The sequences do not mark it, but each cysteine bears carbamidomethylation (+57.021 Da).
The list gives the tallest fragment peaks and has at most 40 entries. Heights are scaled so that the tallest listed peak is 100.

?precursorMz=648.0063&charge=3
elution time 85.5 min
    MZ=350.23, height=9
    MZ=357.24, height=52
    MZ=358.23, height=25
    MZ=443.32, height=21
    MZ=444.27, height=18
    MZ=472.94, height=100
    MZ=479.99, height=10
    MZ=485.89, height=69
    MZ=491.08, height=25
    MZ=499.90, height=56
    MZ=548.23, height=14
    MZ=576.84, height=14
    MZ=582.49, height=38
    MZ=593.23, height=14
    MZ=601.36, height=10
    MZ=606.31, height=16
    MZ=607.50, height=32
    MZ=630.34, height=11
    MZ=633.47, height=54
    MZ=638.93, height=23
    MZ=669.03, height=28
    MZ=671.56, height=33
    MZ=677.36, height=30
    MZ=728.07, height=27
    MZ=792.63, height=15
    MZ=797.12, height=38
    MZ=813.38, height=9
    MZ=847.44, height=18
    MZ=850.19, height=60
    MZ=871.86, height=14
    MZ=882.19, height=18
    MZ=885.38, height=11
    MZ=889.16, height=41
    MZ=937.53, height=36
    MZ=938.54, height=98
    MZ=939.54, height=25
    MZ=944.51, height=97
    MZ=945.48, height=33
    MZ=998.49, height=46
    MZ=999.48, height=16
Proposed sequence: DQDEIQRLPGLAKQPSF
Confidence: 99%
Formula: C85H136N24O28
Precursor mass error: +0.8 ppm
Share of listed intensity explained: 69%
Bond coverage: 13 of 16
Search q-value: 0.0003
Protein's organism: Homo sapiens
Termini: one end was not made by the enzyme
Residues the ladder does not order: D1-Q2, K13-Q14, P15-S16
Assignments: y3 at 350.23; y5 at 606.31; y6 at 677.36; y8 at 847.44; y9 at 944.51; y9++ at 472.94; y11++ at 607.50; y12++ at 671.56; y13++ at 728.07; y13+++ at 485.89; y14++ at 792.63; y15++ at 850.19; b5 at 601.36; b7 at 885.38; b7++ at 443.32; b8 at 998.49; b8++ at 499.90; b9++ at 548.23; b10++ at 576.84; b11++ at 633.47; b12++ at 669.03; b14++ at 797.12; b16++ at 889.16; b16+++ at 593.23; y9 isotope at 945.48; b8 isotope at 999.48

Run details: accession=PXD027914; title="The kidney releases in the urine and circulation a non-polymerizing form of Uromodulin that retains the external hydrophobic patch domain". The material is from Homo sapiens. Conditions of this sample: method: Orbitrap Fusion Lumos, chymotrypsin digest, CID. The enzyme used for digestion was chymotrypsin. Ion dissociation was performed by CID. Fragment masses are of low resolution, good to about 0.5 m/z.